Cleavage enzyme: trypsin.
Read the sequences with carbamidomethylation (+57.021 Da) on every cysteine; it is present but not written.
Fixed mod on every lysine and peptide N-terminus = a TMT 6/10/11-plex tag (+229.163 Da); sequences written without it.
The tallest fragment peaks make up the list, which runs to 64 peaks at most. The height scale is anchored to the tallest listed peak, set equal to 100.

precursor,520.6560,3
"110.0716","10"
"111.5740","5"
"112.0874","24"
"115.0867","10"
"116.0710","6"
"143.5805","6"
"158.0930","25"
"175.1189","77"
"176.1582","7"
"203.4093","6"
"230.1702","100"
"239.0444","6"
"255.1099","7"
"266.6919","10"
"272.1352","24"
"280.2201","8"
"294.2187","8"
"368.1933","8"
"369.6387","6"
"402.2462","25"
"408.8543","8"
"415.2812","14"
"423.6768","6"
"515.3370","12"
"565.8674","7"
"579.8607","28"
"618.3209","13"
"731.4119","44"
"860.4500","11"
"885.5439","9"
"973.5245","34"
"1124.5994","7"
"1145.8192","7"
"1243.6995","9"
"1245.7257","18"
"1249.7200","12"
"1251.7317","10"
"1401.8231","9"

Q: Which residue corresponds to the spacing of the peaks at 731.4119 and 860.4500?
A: The spacing comes out at 129.0381. That corresponds to glutamate (E), residue mass 129.0426.

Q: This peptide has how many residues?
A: 9 amino acid residues.

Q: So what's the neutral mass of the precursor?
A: 1558.946 Da = 3 × (m/z − 1.00728).

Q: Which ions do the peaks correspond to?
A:
  175.1189 y_1 +R
  402.2462 y_3 +LN
  618.3209 y_5 +SE
  731.4119 y_6 +I
  860.4500 y_7 +E
  973.5245 y_8 +I
  294.2187 b_1^2 +K
  415.2812 b_3^2 +IE
  515.3370 b_5^2 +IS
  579.8607 b_6^2 +E
  158.0930 y_1-NH3
  272.1352 y_2-NH3
  112.0874 Imm-R-NH3
  230.1702 tag ion

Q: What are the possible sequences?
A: KIEISELNR (99%)